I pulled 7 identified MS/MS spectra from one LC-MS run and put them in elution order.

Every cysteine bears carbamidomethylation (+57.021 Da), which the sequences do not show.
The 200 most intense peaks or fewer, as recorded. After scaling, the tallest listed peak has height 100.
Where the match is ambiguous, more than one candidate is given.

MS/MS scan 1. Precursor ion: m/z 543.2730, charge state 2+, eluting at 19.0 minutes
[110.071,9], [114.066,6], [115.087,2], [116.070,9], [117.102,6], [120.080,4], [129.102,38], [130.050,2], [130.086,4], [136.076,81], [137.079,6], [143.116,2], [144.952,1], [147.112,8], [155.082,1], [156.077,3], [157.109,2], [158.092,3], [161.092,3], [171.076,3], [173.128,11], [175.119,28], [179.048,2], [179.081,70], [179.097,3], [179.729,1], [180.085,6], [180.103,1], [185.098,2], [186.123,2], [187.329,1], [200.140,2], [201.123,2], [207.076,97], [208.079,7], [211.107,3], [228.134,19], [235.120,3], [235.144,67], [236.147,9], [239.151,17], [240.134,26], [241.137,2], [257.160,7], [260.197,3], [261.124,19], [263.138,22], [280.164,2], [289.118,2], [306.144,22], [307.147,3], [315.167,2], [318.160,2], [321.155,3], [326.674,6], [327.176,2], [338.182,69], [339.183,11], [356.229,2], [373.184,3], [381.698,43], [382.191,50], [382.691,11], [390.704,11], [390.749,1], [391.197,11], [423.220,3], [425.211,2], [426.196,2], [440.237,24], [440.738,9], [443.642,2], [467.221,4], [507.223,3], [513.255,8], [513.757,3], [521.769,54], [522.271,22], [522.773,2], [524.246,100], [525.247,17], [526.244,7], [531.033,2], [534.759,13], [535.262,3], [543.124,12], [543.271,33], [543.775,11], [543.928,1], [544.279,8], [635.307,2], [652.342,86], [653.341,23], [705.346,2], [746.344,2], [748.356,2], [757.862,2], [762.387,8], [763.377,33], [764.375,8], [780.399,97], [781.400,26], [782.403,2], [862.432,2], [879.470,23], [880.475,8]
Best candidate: [Carbamyl]-YVQKGEYR - very high
Formula: C48H72N14O15
Error: +1.2 ppm
Cleavages seen: 7 of 7
Residues whose order the peaks leave open: none
Peaks accounted for:
y1	175.119
y2	338.182
y3	467.221
y4	524.246
y5	652.342
y5^2	326.674
y6	780.399
y6^2	390.704
y7	879.470
y7^2	440.237
b1	207.076
b2	306.144
b6	748.356
y1-18	157.109
y1-17	158.092
y2-17	321.155
y4-17	507.223
y5-17^2	318.160
y6-18	762.387
y6-17	763.377
y6-18^2	381.698
y6-17^2	382.191
a1	179.081
p-17^2	534.759
p^2	543.271
internal-KG	186.123
internal-VQ-28	200.140
internal-VQ	228.134
internal-QK	257.160
internal-KGE	315.167
internal-VQK	356.229
Imm-Y	136.076
Imm-Y isotope	137.079
a1 isotope	180.085
b1 isotope	208.079
b2 isotope	307.147
y5^2 isotope	327.176
y2 isotope	339.183
y6-17^2 isotope	382.691
y7^2 isotope	440.738
y4 isotope	525.247
p-17^2 isotope	535.262
p^2 isotope	543.775
p^2 2nd isotope	544.279
y5 isotope	653.341
y6-17 isotope	764.375
y6 isotope	781.400
y6 2nd isotope	782.403
y7 isotope	880.475

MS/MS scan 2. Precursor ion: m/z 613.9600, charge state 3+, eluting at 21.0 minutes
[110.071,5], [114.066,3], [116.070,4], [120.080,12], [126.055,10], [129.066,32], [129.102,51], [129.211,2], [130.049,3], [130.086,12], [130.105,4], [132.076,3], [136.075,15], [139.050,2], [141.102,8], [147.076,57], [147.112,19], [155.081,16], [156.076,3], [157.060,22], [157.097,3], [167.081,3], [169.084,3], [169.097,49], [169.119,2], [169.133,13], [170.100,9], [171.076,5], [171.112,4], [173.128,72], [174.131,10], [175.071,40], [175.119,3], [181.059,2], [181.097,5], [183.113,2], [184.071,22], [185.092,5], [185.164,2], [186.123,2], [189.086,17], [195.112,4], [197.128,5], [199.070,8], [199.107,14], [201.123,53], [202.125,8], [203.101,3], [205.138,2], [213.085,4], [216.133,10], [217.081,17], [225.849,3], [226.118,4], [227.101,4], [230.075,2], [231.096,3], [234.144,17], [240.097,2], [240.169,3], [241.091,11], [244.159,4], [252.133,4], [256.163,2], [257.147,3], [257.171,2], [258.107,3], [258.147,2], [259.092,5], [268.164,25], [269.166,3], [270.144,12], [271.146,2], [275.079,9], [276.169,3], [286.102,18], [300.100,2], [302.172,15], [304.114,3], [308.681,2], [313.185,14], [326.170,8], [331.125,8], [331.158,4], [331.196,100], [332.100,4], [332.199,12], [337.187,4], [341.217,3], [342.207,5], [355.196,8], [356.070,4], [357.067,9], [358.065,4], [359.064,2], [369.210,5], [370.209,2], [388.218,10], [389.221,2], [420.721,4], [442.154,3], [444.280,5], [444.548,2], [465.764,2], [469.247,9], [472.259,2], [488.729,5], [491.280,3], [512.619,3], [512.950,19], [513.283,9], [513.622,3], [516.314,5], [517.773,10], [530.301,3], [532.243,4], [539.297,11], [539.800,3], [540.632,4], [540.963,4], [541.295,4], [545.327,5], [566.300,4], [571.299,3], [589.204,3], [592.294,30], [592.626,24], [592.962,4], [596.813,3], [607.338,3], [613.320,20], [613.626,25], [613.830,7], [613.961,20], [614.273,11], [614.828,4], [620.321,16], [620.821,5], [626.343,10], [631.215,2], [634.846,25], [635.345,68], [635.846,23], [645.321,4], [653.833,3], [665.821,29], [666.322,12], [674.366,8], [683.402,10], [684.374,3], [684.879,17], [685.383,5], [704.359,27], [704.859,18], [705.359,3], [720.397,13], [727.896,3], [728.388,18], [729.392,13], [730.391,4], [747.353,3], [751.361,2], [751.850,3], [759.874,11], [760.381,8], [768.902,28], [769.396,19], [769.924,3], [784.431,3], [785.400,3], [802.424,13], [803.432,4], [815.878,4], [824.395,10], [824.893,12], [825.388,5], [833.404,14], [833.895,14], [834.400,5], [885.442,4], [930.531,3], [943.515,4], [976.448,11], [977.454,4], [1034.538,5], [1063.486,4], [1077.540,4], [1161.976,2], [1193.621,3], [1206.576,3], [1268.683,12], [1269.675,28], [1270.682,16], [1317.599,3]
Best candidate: SSEETNDFKQETLPSK - very high
Formula: C77H122N20O32
Error: +2.6 ppm
Cleavages seen: 14 of 15
Residues whose order the peaks leave open: none
Peaks accounted for:
y1	147.112
y2	234.144
y3	331.196
y4	444.280
y5	545.327
y6	674.366
y7	802.424
y8	930.531
y8^2	465.764
y9^2	539.297
y10^2	596.813
y11^2	653.833
y12^2	704.359
y14^2	833.404
b2	175.071
b3	304.114
y1-18	129.102
y1-17	130.086
y2-18	216.133
y3-18	313.185
y3-18^2	157.097
y7-17	785.400
y11-17^2	645.321
y13-18^2	759.874
y14-18^2	824.395
y14-17^2	824.893
b2-18	157.060
b3-18	286.102
b6-17	631.215
a2	147.076
internal-TND	331.125
Imm-F	120.080
y3 isotope	332.199
y9^2 isotope	539.800
y12^2 isotope	704.859
y12^2 2nd isotope	705.359
y13-18^2 isotope	760.381
y7 isotope	803.432
y14-17^2 isotope	825.388

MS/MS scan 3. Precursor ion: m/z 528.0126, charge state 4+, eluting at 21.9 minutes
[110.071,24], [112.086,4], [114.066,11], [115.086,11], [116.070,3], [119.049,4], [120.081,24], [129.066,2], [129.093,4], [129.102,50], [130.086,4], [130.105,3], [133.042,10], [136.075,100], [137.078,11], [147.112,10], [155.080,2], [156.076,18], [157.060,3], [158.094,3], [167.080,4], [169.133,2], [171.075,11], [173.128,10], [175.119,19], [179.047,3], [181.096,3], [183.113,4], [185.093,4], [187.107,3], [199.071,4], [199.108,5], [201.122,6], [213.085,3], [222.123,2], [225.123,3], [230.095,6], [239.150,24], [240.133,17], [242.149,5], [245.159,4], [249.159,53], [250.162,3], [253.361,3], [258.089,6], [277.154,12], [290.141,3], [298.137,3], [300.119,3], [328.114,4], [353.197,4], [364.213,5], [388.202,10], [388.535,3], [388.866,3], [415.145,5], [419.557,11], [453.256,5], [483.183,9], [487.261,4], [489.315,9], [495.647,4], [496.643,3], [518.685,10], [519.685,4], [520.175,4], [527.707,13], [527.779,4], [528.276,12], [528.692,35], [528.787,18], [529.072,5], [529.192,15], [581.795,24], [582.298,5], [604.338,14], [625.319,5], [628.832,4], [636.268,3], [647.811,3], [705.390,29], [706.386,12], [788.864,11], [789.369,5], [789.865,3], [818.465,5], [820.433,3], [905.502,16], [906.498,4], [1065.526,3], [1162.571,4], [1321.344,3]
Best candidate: YIQKPDN[Deamidated]SPCSITDSVKR - high
Formula: C89H145N25O32S
Error: +0.2 ppm
Cleavages seen: 11 of 17
Residues whose order the peaks leave open: Y1-I2, Q3-K4, P5-N7, S15-K17
Peaks accounted for:
y1	175.119
y4	489.315
y4^2	245.159
y5	604.338
y6	705.390
y6^2	353.197
y7	818.465
y8	905.502
y8^2	453.256
y9	1065.526
y10	1162.571
y10^2	581.795
y10^3	388.202
y11^2	625.319
y14^2	788.864
b2	277.154
y1-17	158.094
a2	249.159
internal-SP-18	167.080
internal-SI-28	173.128
internal-SI-18	183.113
internal-SP	185.093
internal-SV	187.107
internal-SI	201.122
internal-PD	213.085
internal-PC-28	230.095
internal-IQ	242.149
internal-PC	258.089
internal-N[Deamidated]SP	300.119
internal-PDN[Deamidated]	328.114
internal-PDN[Deamidated]S	415.145
Imm-R-17	112.086
Imm-C(cam)	133.042
Imm-Y	136.075
Imm-Y isotope	137.078
a2 isotope	250.162
y10^3 isotope	388.535
y10^3 2nd isotope	388.866
y10^2 isotope	582.298
y14^2 isotope	789.369
y14^2 2nd isotope	789.865
y8 isotope	906.498

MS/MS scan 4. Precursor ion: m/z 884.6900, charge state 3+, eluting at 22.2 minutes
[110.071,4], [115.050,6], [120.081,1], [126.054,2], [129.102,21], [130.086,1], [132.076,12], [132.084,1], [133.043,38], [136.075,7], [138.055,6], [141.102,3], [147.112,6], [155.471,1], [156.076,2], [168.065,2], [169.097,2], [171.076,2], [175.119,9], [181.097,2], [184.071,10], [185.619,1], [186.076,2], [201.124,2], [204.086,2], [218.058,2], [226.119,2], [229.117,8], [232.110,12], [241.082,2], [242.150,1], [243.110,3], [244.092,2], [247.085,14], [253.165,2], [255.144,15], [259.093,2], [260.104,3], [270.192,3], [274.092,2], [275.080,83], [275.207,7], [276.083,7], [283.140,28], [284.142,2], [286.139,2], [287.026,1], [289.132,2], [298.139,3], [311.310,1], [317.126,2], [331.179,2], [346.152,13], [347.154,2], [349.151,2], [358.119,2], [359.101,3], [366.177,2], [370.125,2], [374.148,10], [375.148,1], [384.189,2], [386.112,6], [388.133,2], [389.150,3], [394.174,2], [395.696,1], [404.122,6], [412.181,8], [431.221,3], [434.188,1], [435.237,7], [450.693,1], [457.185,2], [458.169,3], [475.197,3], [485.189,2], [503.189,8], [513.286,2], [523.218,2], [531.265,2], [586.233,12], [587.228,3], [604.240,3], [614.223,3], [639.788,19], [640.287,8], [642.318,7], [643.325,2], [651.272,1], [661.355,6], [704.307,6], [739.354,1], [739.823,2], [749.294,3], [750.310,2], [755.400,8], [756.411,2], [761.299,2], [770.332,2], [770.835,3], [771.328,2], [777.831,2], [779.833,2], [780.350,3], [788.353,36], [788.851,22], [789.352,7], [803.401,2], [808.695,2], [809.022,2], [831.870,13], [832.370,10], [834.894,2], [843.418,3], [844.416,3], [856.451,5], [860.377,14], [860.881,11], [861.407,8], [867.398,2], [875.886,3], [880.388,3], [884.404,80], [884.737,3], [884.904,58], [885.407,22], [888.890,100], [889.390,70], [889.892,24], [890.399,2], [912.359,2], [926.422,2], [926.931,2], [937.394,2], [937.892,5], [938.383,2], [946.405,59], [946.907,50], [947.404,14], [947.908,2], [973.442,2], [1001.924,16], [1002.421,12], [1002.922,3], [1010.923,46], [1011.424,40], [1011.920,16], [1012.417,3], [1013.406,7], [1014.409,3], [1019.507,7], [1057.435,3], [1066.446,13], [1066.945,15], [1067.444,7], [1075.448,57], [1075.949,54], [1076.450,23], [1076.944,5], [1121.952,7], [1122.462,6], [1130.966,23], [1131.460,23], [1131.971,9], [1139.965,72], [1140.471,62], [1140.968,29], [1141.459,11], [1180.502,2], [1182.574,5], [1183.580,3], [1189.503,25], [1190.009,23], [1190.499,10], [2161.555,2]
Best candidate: GGCVEEEDGGSPAEGCAEAEGCLRR - high
Formula: C101H162N34O44S3
Error: -6.2 ppm
Cleavages seen: 17 of 24
Residues whose order the peaks leave open: G15-C16, A17-E18, A19-E20, G21-R24
Peaks accounted for:
y1	175.119
y5	661.355
y5^2	331.179
y7^2	431.221
y9^2	531.265
y11^2	639.788
y12^2	704.307
y13^2	739.823
y14^2	788.353
y15^2	831.870
y16^2	860.377
y17^2	888.890
y18^2	946.405
y19^2	1010.923
y20^2	1075.448
y21^2	1139.965
y22^2	1189.503
b2	115.050
b3	275.080
b4	374.148
b5	503.189
y7-18	843.418
y8-17	973.442
y14-17^2	779.833
y18-18^2	937.394
y18-17^2	937.892
y19-18^2	1001.924
y20-18^2	1066.446
y21-18^2	1130.966
y22-18^2	1180.502
b6-18	614.223
a3	247.085
a4	346.152
a5	475.197
internal-PA-28	141.102
internal-PA	169.097
internal-VE-28	201.124
internal-GC	218.058
internal-VE	229.117
internal-CV-28	232.110
internal-EE-18	241.082
internal-EE	259.093
internal-CV	260.104
internal-LR	270.192
internal-PAE	298.139
internal-GCV	317.126
internal-EEE-18	370.125
internal-EEE	388.133
internal-CVE	389.150
Imm-C(cam)	133.043
b3 isotope	276.083
a4 isotope	347.154
b4 isotope	375.148
y11^2 isotope	640.287
y14^2 isotope	788.851
y14^2 2nd isotope	789.352
y15^2 isotope	832.370
y16^2 isotope	860.881
y17^2 isotope	889.390
y17^2 2nd isotope	889.892
y17^2 3rd isotope	890.399
y18^2 isotope	946.907
y18^2 2nd isotope	947.404
y18^2 3rd isotope	947.908
y19-18^2 isotope	1002.421
y19-18^2 2nd isotope	1002.922
y19^2 isotope	1011.424
y19^2 2nd isotope	1011.920
y19^2 3rd isotope	1012.417
y20-18^2 isotope	1066.945
y20-18^2 2nd isotope	1067.444
y20^2 isotope	1075.949
y20^2 2nd isotope	1076.450
y20^2 3rd isotope	1076.944
y21-18^2 isotope	1131.460
y21-18^2 2nd isotope	1131.971
y21^2 isotope	1140.471
y21^2 2nd isotope	1140.968
y22^2 isotope	1190.009

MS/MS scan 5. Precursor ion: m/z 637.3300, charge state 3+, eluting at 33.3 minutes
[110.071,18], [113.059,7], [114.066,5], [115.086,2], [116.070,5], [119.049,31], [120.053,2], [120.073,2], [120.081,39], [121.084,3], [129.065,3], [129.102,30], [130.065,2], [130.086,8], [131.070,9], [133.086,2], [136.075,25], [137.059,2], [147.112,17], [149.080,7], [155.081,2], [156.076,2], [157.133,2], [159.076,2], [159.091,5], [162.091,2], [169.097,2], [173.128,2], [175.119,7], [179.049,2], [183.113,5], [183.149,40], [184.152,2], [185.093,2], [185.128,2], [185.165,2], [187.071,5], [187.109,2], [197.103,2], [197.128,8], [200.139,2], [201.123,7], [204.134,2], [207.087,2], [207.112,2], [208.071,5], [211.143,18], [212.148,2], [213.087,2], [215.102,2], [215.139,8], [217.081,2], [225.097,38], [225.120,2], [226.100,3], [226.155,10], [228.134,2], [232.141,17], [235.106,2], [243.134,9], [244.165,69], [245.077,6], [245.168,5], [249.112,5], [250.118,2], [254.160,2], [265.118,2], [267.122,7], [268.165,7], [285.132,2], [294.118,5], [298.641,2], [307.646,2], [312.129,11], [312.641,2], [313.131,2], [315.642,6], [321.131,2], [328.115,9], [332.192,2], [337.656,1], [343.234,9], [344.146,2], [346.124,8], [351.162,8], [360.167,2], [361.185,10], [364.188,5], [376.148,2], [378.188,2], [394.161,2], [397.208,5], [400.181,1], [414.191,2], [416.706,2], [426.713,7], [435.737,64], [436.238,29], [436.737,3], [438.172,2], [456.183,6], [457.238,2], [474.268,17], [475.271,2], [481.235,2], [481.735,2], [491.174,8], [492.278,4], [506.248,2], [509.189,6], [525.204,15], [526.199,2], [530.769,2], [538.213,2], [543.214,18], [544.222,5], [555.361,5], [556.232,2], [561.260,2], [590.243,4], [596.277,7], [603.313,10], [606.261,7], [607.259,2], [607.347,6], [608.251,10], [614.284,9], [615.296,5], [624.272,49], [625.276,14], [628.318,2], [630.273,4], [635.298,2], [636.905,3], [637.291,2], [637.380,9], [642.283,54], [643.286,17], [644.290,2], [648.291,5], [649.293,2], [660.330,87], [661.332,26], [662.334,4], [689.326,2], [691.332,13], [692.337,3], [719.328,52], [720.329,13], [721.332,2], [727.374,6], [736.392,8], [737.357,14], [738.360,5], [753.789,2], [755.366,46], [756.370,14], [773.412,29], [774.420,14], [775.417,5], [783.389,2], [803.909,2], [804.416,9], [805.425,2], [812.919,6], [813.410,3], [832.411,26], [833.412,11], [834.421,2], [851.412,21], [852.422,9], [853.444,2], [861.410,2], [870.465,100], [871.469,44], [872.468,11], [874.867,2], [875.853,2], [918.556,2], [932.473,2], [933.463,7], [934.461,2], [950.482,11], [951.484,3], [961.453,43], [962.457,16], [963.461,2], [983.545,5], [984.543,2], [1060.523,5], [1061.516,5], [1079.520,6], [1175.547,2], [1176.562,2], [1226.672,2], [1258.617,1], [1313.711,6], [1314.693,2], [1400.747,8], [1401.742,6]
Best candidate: [Acetyl]-SRSHSSGSVLPLGELEGR - very high
Formula: C79H132N26O29
Error: +1.5 ppm
Cleavages seen: 13 of 17
Residues whose order the peaks leave open: S1-R2, S3-H4, G7-V9
Peaks accounted for:
y1	175.119
y2	232.141
y3	361.185
y4	474.268
y5	603.313
y6	660.330
y7	773.412
y8	870.465
y8^2	435.737
y9	983.545
y9^2	492.278
y12	1226.672
y13	1313.711
y14	1400.747
y16^2	812.919
y4-17	457.238
y8-17	853.444
y16-18^2	803.909
y16-17^2	804.416
internal-PLG	268.165
internal-SHS-18	294.118
internal-SHS	312.129
internal-PLGE	397.208
Imm-H	110.071
internal-SHS isotope	313.131
y8^2 isotope	436.238
y8^2 2nd isotope	436.737
y4 isotope	475.271
y6 isotope	661.332
y6 2nd isotope	662.334
y7 isotope	774.420
y7 2nd isotope	775.417
y8 isotope	871.469
y8 2nd isotope	872.468
y9 isotope	984.543
y14 isotope	1401.742

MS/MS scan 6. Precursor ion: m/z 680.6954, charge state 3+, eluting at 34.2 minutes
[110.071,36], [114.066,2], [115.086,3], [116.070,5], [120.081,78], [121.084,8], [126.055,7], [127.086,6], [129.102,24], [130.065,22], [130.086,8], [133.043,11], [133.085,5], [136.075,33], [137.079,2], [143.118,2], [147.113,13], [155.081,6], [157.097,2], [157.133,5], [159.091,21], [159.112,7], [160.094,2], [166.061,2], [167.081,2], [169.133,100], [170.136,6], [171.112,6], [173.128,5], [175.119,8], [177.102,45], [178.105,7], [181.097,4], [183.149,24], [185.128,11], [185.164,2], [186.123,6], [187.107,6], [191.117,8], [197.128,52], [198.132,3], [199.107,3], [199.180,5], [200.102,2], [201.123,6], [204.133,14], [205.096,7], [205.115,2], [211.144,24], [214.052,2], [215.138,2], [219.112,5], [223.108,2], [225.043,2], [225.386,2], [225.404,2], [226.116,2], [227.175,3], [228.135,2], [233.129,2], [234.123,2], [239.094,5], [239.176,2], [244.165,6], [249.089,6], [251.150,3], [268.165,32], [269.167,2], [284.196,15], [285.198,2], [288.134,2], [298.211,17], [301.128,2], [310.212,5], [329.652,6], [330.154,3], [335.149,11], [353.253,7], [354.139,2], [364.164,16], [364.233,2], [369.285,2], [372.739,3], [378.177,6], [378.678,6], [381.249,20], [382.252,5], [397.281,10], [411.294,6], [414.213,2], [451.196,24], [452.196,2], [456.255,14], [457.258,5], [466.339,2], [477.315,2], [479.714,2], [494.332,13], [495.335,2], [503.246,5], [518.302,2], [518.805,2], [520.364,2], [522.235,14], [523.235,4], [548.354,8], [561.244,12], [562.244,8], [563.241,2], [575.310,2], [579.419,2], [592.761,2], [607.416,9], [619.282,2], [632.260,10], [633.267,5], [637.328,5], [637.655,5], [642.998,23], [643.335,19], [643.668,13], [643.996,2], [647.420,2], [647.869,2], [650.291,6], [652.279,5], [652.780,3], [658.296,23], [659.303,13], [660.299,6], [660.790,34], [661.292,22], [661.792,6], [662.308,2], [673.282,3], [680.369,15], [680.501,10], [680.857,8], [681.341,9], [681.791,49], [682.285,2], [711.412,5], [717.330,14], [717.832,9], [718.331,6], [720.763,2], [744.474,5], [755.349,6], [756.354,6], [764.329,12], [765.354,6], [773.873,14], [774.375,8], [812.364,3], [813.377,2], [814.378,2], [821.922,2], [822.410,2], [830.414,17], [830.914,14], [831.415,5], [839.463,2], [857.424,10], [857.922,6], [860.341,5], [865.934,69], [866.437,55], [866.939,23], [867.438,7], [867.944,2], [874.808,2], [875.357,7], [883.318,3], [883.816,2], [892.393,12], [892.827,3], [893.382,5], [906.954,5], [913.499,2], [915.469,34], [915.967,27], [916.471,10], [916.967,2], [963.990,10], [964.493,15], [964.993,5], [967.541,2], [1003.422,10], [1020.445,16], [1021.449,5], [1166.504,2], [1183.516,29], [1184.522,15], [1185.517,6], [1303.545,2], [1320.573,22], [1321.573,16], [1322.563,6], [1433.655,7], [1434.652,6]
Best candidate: IPVALLIHYQQNQASCGK - very high
Formula: C90H146N26O26S
Error: +1.0 ppm
Cleavages seen: 17 of 17
Residues whose order the peaks leave open: none
Peaks accounted for:
y1	147.113
y2	204.133
y3	364.164
y4	451.196
y5	522.235
y6	650.291
y7	764.329
y8	892.393
y9	1020.445
y10	1183.516
y11	1320.573
y11^2	660.790
y12	1433.655
y12^2	717.330
y13^2	773.873
y14^2	830.414
y15^2	865.934
y16^2	915.469
y17^2	963.990
y17^3	642.998
b2	211.144
b3	310.212
b4	381.249
b5	494.332
b6	607.416
y1-18	129.102
y1-17	130.086
y2-18	186.123
y2-17	187.107
y9-17	1003.422
y11-17	1303.545
y11-17^2	652.279
y13-17^2	765.354
y15-17^2	857.424
y16-17^2	906.954
a2	183.149
a4	353.253
a5	466.339
a6	579.419
internal-VA-28	143.118
internal-AL-28	157.133
internal-PV-28	169.133
internal-VA	171.112
internal-AL	185.128
internal-PV	197.128
internal-LL-28	199.180
internal-QA	200.102
internal-LL	227.175
internal-IH	251.150
internal-PVA	268.165
internal-VAL	284.196
internal-ALL	298.211
internal-HY	301.128
internal-LIH	364.233
internal-VALL	397.281
internal-ALLI	411.294
internal-IHY	414.213
internal-LLIH	477.315
Imm-H	110.071
Imm-C(cam)	133.043
Imm-Y	136.075
Imm-Y isotope	137.079
internal-PV-28 isotope	170.136
internal-PV isotope	198.132
internal-PVA isotope	269.167
internal-VAL isotope	285.198
b4 isotope	382.252
y4 isotope	452.196
b5 isotope	495.335
y5 isotope	523.235
y17^3 isotope	643.335
y17^3 2nd isotope	643.668
y11-17^2 isotope	652.780
y11^2 isotope	661.292
y11^2 2nd isotope	661.792
y12^2 isotope	717.832
y12^2 2nd isotope	718.331
y13^2 isotope	774.375
y14^2 isotope	830.914
y14^2 2nd isotope	831.415
y15-17^2 isotope	857.922
y15^2 isotope	866.437
y15^2 2nd isotope	866.939
y15^2 3rd isotope	867.438
y16^2 isotope	915.967
y16^2 2nd isotope	916.471
y16^2 3rd isotope	916.967
y17^2 isotope	964.493
y17^2 2nd isotope	964.993
y9 isotope	1021.449
y10 isotope	1184.522
y10 2nd isotope	1185.517
y11 isotope	1321.573
y12 isotope	1434.652

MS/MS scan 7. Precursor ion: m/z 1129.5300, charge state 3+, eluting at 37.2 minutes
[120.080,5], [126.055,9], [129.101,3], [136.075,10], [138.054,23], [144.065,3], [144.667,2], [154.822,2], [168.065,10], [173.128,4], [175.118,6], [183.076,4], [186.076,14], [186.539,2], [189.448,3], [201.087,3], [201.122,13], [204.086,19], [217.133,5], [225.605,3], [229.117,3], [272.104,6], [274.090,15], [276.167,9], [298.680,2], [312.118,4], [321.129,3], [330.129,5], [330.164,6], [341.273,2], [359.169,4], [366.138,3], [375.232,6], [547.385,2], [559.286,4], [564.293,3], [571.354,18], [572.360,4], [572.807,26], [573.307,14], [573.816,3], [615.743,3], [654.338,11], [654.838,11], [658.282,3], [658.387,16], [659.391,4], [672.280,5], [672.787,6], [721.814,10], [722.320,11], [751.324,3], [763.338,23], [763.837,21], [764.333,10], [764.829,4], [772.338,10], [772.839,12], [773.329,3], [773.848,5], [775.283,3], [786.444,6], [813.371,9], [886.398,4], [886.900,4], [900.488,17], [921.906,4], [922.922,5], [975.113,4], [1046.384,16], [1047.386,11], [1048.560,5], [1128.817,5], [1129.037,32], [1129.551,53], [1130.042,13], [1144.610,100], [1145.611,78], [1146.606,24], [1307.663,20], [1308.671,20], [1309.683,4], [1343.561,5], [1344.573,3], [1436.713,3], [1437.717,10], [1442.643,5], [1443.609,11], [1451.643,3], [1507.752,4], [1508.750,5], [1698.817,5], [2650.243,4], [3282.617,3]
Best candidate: [Carbamyl]-CKPEDTACMTTLVTVEAEYPFNQSPVVTR - high
Formula: C144H228N38O50S3
Error: +1.6 ppm
Cleavages seen: 11 of 28
Residues whose order the peaks leave open: C1-E16, P20-F21, P25-V26
Peaks accounted for:
y1	175.118
y2	276.167
y3	375.232
y5	571.354
y6	658.387
y7	786.444
y8	900.488
y10	1144.610
y10^2	572.807
y11	1307.663
y11^2	654.338
y12	1436.713
y13	1507.752
y10-17^2	564.293
internal-VT-28	173.128
internal-EA-18	183.076
internal-EA	201.087
internal-VT	201.122
internal-VE	229.117
internal-EAE-18	312.118
internal-EAE	330.129
internal-TVE	330.164
internal-PFN	359.169
Imm-F	120.080
Imm-Y	136.075
y5 isotope	572.360
y10^2 isotope	573.307
y11^2 isotope	654.838
y6 isotope	659.391
y10 isotope	1145.611
y10 2nd isotope	1146.606
y11 isotope	1308.671
y11 2nd isotope	1309.683
y13 isotope	1508.750

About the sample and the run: The sample originates from Homo sapiens. The sample: material: urine; clinical group: healthy; extract: protein fraction (ultrafiltration retentate, digested); fraction: fraction 6; method: LC-MS/MS, Q Exactive. Fragment ions were generated by HCD.